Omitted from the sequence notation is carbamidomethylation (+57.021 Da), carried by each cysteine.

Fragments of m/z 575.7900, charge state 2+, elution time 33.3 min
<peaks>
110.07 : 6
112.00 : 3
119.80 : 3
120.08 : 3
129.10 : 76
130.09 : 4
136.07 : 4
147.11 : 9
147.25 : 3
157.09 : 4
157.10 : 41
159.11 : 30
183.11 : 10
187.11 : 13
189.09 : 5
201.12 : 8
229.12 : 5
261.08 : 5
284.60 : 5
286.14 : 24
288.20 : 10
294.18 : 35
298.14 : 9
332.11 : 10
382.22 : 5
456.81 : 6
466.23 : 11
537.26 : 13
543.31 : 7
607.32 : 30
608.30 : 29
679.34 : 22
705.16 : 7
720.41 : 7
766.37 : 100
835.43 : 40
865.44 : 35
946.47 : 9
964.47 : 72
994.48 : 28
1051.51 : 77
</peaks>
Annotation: immonium F at 120.08 | a_2 at 129.10 | y_1-NH3 at 130.09 | y_1 at 147.11 | b_2 at 157.10 | internal VS-CO at 159.11 | internal VS at 187.11 | internal VQ(deam)-CO at 201.12 | internal VQ(deam) at 229.12 | b_3 at 286.14 | y_2 at 294.18 | y_4 at 466.23 | y_5 at 537.26 | y_6 at 608.30 | y_7 at 679.34 | y_8 at 766.37 | y_9 at 865.44 | y_10 at 994.48
Top candidate: GVQ(deam)VSAAAGDFK (confidence 98%)
PTMs: deamidation on Q3; Formula: C50H79N13O18; Theoretical neutral mass: 1149.5666 Da; Matched intensity: 59%; Bonds covered: 9 of 11; Source protein: Zeta-sarcoglycan (SGCZ, Q96LD1); Species: Homo sapiens; Order not shown by the fragments: G1-V2, G9-D10

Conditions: Taxon: Homo sapiens. Proteins were proteolysed with trypsin. For these spectra the fragmentation method was HCD.